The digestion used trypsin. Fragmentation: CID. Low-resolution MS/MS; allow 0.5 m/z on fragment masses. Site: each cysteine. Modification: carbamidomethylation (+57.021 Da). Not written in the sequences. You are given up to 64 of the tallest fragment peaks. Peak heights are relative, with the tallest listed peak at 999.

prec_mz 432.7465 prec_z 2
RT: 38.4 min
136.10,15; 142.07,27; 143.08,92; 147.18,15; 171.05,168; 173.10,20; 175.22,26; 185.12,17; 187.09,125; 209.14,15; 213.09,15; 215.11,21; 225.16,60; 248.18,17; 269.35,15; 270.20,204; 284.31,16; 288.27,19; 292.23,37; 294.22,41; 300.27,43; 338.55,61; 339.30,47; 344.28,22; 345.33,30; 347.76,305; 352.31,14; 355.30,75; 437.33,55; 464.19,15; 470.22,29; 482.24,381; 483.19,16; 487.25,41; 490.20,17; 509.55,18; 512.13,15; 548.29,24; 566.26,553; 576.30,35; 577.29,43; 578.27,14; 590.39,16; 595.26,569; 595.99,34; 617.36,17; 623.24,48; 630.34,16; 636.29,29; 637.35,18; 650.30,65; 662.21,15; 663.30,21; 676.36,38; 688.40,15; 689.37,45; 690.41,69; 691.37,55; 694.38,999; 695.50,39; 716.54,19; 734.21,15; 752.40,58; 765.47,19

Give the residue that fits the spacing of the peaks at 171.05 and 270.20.
The separation is 99.15, consistent with valine (V) at residue mass 99.07.

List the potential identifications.
1) AVVLSM(+15.99)TK (prob. 99%)

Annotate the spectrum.
482.24 is y4, 595.26 is y5, 694.38 is y6, 347.76 is y6(2+), 171.05 is b2, 270.20 is b3, 470.22 is b5, 577.29 is y5-H2O, 676.36 is y6-H2O, 143.08 is a2, 355.30 is a4, 690.41 is a7, 483.19 is y4 M+1, 695.50 is y6 M+1